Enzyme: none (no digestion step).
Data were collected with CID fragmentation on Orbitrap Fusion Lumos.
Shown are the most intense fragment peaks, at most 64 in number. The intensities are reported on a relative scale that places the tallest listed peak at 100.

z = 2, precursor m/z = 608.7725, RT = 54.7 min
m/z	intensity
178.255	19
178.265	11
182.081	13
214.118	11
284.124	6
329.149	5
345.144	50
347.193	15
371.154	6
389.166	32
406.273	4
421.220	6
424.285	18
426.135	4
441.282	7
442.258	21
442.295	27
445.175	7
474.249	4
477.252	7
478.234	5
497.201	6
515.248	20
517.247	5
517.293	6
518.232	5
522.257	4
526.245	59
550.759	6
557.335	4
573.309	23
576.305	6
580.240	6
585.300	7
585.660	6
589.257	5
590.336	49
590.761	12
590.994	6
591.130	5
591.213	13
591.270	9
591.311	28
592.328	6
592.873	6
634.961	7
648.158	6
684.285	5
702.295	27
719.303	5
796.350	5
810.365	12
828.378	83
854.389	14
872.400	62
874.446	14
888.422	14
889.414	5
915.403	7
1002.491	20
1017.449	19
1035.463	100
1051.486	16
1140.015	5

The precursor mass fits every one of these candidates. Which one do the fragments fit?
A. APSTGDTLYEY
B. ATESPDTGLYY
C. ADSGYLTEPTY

Which one? B, ATESPDTGLYY. Totals of matched b and y ions: 2 for A, 9 for B and 2 for C.

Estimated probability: 0.99
Ion assignments: 182.081 -> y1; 284.124 -> b3-H2O; 345.144 -> y2; 371.154 -> b4-H2O; 389.166 -> b4; 515.248 -> y4; 684.285 -> b7-H2O; 702.295 -> b7; 810.365 -> y7-H2O; 828.378 -> y7; 854.389 -> b9-H2O; 872.400 -> b9; 915.403 -> y8; 1017.449 -> b10-H2O; 1035.463 -> b10